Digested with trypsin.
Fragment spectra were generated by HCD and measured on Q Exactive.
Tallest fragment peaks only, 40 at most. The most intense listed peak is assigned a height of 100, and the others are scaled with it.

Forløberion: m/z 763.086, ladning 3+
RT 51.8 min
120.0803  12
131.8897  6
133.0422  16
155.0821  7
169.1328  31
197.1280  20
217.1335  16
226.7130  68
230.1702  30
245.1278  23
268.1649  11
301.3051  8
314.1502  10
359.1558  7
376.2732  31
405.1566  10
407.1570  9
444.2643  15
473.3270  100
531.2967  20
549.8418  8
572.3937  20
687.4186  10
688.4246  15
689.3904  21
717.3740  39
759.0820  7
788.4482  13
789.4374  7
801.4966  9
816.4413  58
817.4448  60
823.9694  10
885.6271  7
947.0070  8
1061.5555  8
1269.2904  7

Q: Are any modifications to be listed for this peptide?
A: Yes. On the peptide: a TMT 6/10/11-plex tag on the N-terminus, carbamidomethylation on C8 and a TMT 6/10/11-plex tag on K16.

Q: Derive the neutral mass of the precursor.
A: Using (m/z − 1.00728) × 3, the mass is 2286.236 Da.

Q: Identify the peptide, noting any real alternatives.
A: (tmt)-VDSWVPFC(cam)PVALDVPK(tmt)
Assignment confidence: 0.99
Alternative assignments: none in contention

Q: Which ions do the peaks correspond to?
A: 376.2732: y1, 473.3270: y2, 572.3937: y3, 687.4186: y4, 444.2643: b2, 531.2967: b3, 717.3740: b4, 816.4413: b5, 788.4482: a5, 169.1328: int VP-CO, 197.1280: int VP, 217.1335: int PF-CO, 245.1278: int PF, 268.1649: int PVA, 405.1566: int PFC(cam), 120.0803: Imm-F, 133.0422: Imm-C(cam), 230.1702: whole tag, 817.4448: b5+i

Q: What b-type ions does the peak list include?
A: b2, b3, b4 and b5.

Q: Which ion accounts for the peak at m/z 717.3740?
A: The identity of the m/z 717.3740 peak is b4: the first 4 residues (VDSW), charge 1+.